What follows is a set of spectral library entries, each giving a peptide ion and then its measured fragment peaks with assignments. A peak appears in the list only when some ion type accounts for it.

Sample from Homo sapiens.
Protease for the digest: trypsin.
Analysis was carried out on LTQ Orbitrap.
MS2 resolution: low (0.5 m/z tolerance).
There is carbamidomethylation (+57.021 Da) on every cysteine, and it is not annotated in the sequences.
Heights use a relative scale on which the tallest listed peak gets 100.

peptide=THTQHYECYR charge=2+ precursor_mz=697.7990
239.1,40 [b2]
322.2,16 [b3-H2O]
340.3,8 [b3]
464.4,17 [y6^2+]
498.3,23 [y3]
578.9,26 [y8^2+]
587.3,7 [b5-H2O]
605.4,7 [b5]
627.4,25 [y4]
628.4,10 [y4 isotope]
638.5,24 [y9-H2O^2+]
647.3,13 [y9^2+]
768.4,9 [b6]
790.4,61 [y5]
791.4,23 [y5 isotope]
897.5,9 [b7]
927.5,86 [y6]
928.5,31 [y6 isotope]
1038.5,32 [y7-NH3]
1055.5,100 [y7]
1056.4,41 [y7 isotope]
1156.5,76 [y8]
1157.5,36 [y8 isotope]
Chance of being right: 99%

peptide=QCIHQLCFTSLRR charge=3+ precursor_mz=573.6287
175.1,8 [y1]
271.1,11 [b2-H2O]
384.2,6 [b3-H2O]
440.2,46 [y10^3+]
470.5,17 [y7^2+]
477.8,10 [y11^3+]
514.4,9 [y4-NH3]
521.3,11 [b4-H2O]
522.3,13 [b4-NH3]
527.1,52 [y8^2+]
591.1,93 [y9^2+]
615.4,7 [y5-NH3]
649.3,6 [b5-H2O]
650.6,25 [y10-H2O^2+]
659.4,100 [y10^2+]
716.3,88 [y11^2+]
762.5,10 [y6-NH3 or b6-H2O]
772.8,9 [b12^2+]
Chance of being right: 99%

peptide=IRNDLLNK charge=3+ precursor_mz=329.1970
147.1,5 [y1]
250.3,21 [b4^2+]
261.2,15 [y2]
270.2,2 [b2]
292.8,100 [y5-H2O^2+]
374.3,67 [y3]
375.3,13 [y3 isotope]
384.2,4 [b3]
436.8,13 [y7^2+]
487.5,4 [y4]
499.3,36 [b4]
500.3,6 [b4 isotope]
612.5,5 [b5]
Chance of being right: 90%